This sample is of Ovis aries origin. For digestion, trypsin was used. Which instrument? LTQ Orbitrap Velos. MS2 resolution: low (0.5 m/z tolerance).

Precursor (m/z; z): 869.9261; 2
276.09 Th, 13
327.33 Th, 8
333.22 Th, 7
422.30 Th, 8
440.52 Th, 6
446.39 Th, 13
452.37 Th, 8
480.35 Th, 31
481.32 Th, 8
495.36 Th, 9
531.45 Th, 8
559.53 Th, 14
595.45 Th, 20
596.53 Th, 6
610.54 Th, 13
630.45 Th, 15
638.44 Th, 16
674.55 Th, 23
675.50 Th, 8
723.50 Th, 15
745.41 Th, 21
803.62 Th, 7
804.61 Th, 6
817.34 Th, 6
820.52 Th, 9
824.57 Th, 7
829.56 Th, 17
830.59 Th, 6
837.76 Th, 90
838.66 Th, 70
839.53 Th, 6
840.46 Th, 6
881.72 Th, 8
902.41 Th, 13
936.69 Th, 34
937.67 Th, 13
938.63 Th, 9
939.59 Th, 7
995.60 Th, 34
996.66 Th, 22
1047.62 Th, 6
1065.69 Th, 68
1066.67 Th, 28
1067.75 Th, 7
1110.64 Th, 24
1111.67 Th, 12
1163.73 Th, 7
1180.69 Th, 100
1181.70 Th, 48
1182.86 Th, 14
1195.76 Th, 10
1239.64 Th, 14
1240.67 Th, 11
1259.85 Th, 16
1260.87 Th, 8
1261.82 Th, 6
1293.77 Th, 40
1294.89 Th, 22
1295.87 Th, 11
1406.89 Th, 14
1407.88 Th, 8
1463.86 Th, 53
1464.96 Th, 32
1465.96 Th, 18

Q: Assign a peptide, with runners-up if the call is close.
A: M(ox)KGLIDEVNQDFTGR
Confidence: confident

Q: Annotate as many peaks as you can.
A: 446.39 is b4, 480.35 is y4, 481.32 is y4 13C, 531.45 is a5, 559.53 is b5, 595.45 is y5, 596.53 is y5 13C, 630.45 is b11^2, 638.44 is y11-H2O^2, 674.55 is b6, 675.50 is b6 13C, 723.50 is y6, 803.62 is b7, 820.52 is y7-NH3, 837.76 is y7, 936.69 is y8, 937.67 is y8 13C, 1047.62 is y9-H2O, 1065.69 is y9, 1066.67 is y9 13C, 1163.73 is y10-NH3, 1180.69 is y10, 1181.70 is y10 13C, 1259.85 is b11, 1260.87 is b11 13C, 1293.77 is y11, 1294.89 is y11 13C, 1406.89 is y12, 1407.88 is y12 13C, 1463.86 is y13, 1464.96 is y13 13C